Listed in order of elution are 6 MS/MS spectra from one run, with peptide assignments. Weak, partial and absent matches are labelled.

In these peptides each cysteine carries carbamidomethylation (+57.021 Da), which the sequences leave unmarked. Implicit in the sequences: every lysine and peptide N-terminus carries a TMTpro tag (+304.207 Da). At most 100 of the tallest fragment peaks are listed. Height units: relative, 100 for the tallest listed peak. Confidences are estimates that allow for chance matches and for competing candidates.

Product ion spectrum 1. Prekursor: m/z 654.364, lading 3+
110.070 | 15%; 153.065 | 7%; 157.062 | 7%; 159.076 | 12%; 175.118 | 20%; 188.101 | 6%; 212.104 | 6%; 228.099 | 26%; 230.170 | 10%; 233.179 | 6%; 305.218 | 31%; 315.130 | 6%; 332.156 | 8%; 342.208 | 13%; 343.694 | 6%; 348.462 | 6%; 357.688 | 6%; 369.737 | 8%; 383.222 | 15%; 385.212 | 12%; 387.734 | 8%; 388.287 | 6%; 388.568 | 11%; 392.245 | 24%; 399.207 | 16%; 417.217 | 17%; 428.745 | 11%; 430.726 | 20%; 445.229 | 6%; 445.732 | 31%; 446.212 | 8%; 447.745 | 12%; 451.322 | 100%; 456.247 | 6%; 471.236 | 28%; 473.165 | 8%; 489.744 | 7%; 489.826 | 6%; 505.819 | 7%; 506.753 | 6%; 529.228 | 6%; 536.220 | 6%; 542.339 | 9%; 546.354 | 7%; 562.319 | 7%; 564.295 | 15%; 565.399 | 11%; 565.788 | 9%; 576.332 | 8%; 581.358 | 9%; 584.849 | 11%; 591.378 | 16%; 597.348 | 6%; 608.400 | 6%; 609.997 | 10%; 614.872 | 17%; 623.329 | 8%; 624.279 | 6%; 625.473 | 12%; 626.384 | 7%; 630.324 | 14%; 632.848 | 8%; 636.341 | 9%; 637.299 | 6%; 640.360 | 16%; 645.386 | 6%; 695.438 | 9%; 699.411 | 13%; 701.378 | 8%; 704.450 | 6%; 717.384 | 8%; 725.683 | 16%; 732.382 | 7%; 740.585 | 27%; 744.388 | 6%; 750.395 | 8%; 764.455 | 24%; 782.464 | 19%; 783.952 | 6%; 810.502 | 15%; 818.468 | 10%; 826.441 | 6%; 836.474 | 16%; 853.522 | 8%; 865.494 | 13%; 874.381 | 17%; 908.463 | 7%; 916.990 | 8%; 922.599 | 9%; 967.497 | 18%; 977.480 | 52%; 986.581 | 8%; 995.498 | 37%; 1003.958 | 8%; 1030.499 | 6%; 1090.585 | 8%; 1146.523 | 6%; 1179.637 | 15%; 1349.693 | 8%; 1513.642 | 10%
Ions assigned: y1 451.322 | b8-H2O 977.480 | b8 995.498 | b1 392.245 | y4-H2O 764.455 | y4 782.464 | a8 967.497 | y2-NH3 591.378 | y5-NH3 836.474 | b10 1179.637 | y4-NH3^2 383.222 | y3 695.438 | b5 750.395 | b3 576.332 | internal SSR(+0.98) 332.156 | b9-H2O 1090.585 | y5 853.522 | b7 908.463 | b5-H2O 732.382 | y2 608.400 | y9-H2O^2 597.348
Proposed peptides:
1) SPSSSTGSIASSR(+0.98)K [strong]

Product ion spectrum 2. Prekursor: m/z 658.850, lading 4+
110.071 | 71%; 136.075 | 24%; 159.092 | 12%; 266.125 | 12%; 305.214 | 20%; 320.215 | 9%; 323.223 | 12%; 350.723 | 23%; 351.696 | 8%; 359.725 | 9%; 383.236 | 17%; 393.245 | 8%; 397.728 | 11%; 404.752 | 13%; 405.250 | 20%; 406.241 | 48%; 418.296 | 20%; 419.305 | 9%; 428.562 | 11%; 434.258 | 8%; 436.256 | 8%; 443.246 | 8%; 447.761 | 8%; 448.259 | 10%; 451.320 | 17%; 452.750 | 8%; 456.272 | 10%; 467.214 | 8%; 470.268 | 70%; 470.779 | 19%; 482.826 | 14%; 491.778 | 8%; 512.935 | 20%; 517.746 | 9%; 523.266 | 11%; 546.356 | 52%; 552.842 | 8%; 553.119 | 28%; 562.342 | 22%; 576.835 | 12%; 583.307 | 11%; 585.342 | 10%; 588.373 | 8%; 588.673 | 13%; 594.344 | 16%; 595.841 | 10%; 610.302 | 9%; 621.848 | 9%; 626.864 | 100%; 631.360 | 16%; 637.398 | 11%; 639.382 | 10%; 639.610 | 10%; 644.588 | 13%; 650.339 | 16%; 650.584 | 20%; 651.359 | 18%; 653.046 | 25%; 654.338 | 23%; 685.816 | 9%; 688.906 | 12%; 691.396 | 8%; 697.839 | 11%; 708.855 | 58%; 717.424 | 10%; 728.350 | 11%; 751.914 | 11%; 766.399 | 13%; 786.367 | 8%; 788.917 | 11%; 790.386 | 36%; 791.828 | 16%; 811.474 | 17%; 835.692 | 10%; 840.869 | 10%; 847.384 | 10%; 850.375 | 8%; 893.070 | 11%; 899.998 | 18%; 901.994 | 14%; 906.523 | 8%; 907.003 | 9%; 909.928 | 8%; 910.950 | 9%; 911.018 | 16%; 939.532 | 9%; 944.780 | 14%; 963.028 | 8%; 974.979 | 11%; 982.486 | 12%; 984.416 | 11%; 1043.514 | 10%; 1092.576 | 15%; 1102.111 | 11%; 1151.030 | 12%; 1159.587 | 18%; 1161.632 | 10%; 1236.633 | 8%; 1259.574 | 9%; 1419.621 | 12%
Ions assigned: Imm-H 110.071 | b5^2 470.268 | y9^2 708.855 | b2 546.356 | b4^2 406.241 | y10^2 790.386 | Imm-Y 136.075 | precursor-NH3^4 654.338 | b1 418.296 | whole tag 305.214 | y4^2 13C 405.250 | y1 451.320 | b4 811.474 | y4^2 404.752 | y13^2 974.979 | b4-NH3^2 397.728 | y14^2 1043.514 | y12^2 910.950 | b5 939.532
Proposed peptides:
1) LQHQQLYYSQDDSNRK at M+1 [very strong]

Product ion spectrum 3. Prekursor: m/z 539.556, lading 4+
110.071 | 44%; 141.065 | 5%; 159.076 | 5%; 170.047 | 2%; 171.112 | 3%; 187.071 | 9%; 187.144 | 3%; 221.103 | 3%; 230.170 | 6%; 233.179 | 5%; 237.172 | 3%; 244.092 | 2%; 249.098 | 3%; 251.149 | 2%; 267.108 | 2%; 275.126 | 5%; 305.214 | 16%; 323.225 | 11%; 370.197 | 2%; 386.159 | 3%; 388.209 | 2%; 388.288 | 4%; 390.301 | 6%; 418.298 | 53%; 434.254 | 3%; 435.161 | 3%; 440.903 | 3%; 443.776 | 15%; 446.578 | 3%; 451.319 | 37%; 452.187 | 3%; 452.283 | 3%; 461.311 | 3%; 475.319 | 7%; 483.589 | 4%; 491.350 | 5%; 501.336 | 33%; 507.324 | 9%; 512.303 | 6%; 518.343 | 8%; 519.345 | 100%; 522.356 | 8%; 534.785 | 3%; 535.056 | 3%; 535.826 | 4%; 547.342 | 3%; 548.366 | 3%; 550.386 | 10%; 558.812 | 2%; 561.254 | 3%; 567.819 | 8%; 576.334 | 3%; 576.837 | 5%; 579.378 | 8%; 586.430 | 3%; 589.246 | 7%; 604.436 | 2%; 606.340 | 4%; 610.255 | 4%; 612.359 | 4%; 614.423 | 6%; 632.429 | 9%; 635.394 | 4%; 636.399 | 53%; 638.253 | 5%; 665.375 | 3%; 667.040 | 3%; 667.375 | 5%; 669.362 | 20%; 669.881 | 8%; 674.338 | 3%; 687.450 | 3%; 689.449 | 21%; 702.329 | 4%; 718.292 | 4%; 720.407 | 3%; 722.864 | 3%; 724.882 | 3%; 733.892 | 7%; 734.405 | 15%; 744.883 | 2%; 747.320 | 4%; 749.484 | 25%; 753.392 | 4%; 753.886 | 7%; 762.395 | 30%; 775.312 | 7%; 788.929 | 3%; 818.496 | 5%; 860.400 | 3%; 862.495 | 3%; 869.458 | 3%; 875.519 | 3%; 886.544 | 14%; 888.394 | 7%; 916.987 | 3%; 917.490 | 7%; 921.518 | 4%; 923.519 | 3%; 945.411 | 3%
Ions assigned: b2 519.345 | y4 636.399 | b1 418.298 | Imm-H 110.071 | y1 451.319 | b2-H2O 501.336 | y12^2 762.395 | y5 749.484 | b4 689.449 | y10^2 669.362 | whole tag 305.214 | y6^2 443.776 | y6 886.544 | internal GE 187.071 | b3 632.429 | y3 579.378 | y8-NH3^2 567.819 | y2 522.356 | y11^2 733.892 | y12-NH3^2 753.886 | y7^2 512.303 | a1 390.301 | b3-H2O 614.423 | internal GE-CO 159.076 | b5 818.496 | internal HH 275.126 | a2 491.350 | y12-H2O^2 753.392 | y10^3 446.578 | y11-H2O^2 724.882 | y8^2 576.334 | internal IG 171.112 | b12^2 788.929 | precursor-H2O^4 535.056 | internal GQ(+0.98)QH 452.187 | y14^2 869.458 | b6 875.519 | internal GEG 244.092 | a3 604.436 | internal HHL 388.209 | internal HL 251.149
Proposed peptides:
1) LTIGEGQ(+0.98)QHHLGGAK [moderate]
2) LTIGEGQQ(+0.98)HHLGGAK [very weak]
The peaks do not settle the modification site.

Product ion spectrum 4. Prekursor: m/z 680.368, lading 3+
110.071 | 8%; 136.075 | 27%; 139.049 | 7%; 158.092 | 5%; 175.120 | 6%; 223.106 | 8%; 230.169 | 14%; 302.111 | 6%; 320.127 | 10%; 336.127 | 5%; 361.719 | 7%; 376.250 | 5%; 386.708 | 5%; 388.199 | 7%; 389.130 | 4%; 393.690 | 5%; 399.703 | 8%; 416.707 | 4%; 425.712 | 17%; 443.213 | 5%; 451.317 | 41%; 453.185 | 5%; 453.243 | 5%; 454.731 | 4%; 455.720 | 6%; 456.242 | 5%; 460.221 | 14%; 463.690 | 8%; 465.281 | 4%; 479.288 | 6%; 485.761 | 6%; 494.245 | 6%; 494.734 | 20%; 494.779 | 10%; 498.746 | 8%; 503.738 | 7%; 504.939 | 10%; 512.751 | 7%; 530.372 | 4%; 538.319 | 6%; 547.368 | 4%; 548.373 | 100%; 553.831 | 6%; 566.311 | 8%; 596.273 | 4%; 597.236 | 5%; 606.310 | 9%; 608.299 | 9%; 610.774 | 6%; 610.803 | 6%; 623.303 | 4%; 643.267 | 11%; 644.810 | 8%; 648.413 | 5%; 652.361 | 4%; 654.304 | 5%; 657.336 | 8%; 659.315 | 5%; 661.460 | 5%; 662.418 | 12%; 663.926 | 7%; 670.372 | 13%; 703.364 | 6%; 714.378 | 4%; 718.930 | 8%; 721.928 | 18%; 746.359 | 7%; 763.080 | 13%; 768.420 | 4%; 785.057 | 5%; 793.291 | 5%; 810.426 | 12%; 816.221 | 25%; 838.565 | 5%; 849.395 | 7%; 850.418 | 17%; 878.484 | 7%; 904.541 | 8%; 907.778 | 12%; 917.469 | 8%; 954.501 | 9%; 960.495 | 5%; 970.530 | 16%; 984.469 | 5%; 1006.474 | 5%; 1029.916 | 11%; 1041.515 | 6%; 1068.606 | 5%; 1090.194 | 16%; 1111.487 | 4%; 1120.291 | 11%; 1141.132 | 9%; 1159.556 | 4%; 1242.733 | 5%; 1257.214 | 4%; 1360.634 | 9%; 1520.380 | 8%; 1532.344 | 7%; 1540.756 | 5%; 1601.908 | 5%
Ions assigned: y2 548.373 | y1 451.317 | Imm-Y 136.075 | b6-NH3 850.418 | b6-NH3^2 425.712 | b5 810.426 | b11-H2O 1360.634 | b3 566.311 | b8-NH3^2 512.751 | b12^2 746.359 | b8 1041.515 | a3 538.319 | b2 479.288 | y7-NH3 1068.606 | y3 661.460
Proposed peptides:
1) SSSSR(+0.98)GSSYSSIPK [moderate]

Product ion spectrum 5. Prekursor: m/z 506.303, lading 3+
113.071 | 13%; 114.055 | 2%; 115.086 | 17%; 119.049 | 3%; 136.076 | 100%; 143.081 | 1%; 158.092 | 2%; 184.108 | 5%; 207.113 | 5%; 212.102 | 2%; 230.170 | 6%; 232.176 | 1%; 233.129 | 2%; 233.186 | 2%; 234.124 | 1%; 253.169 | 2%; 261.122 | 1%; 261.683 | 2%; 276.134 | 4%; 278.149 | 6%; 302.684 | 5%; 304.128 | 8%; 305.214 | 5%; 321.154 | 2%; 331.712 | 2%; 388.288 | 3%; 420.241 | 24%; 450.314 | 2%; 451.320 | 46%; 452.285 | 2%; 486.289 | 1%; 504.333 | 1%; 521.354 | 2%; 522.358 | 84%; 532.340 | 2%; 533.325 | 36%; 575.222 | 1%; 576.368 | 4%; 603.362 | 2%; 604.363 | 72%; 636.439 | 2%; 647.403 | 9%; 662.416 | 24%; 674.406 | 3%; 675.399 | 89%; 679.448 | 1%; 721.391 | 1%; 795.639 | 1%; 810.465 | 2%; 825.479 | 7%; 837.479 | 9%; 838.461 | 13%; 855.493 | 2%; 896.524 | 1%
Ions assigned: Imm-Y 136.076 | b4 675.399 | y2 522.358 | b3 604.363 | y1 451.320 | b2 533.325 | y3-NH3 662.416 | b1 420.241 | internal AA-CO 115.086 | b5 838.461 | a4 647.403 | y4-NH3 825.479 | whole tag 305.214 | a3 576.368 | a5 810.465 | y3-NH3^2 331.712 | internal YR(+0.98) 321.154 | y2-NH3^2 253.169 | y2^2 261.683 | y5-NH3 896.524 | y3 679.448 | internal AA 143.081
Proposed peptides:
1) DIAAYR(+0.98)AK [strong]

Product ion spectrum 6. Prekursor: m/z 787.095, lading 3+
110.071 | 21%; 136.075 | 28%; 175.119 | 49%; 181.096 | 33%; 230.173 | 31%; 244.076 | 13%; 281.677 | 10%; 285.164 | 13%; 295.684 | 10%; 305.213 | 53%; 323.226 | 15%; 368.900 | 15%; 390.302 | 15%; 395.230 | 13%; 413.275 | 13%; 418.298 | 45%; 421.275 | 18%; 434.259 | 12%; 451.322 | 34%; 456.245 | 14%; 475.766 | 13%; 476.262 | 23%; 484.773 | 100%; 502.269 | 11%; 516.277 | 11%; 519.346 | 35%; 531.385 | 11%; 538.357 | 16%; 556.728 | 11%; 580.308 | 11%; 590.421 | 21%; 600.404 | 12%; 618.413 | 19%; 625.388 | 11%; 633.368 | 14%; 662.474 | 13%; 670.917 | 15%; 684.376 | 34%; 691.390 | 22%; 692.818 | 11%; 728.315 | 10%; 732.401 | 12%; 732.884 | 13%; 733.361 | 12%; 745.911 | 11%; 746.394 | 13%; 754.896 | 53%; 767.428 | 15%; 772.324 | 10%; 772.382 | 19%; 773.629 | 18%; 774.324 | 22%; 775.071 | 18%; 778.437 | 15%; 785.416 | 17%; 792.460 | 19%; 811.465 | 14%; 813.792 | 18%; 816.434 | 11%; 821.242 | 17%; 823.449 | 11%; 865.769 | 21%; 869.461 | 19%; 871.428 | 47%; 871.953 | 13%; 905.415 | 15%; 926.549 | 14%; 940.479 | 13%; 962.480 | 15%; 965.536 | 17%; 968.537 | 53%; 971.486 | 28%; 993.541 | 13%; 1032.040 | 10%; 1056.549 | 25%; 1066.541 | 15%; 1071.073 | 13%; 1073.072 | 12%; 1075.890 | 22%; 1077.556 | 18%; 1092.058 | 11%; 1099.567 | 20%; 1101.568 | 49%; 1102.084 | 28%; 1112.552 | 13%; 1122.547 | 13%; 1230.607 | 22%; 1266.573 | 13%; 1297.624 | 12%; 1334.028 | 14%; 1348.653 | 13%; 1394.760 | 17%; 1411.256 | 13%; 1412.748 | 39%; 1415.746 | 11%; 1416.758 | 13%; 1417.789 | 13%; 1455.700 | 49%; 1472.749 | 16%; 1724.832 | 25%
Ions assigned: y10^2 484.773 | whole tag 305.213 | y10 968.537 | y1 175.119 | y14-NH3 1455.700 | y17^2 871.428 | b1 418.298 | b2 519.346 | y8 684.376 | y19^2 971.486 | Imm-Y 136.075 | y17-NH3 1724.832 | y10-NH3^2 476.262 | a3 590.421 | b3 618.413 | y15^2 772.382 | y19-H2O^2 962.480 | a1 390.302 | y11-NH3 1066.541 | b3-H2O 600.404 | y9-NH3 823.449
Proposed peptides:
1) LTVPTAPYEDQRPAGGGGLR [strong]
Cleavage: one end was not made by the enzyme

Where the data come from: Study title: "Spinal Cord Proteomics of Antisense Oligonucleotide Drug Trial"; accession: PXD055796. The specimen is from Homo sapiens. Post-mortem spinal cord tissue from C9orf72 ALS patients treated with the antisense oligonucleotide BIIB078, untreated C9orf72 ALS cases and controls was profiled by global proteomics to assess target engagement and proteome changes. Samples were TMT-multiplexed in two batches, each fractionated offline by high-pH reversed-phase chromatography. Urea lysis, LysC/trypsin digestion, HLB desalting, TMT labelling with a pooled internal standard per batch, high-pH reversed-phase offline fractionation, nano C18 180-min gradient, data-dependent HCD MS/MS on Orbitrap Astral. Sample details: run type: fraction series; material: spinal cord tissue; extract: high-pH reversed-phase peptide fraction; fraction: 87. Proteins were cut into peptides with trypsin. The peptide ions were fragmented by HCD; the mass spectrometer was Orbitrap Astral.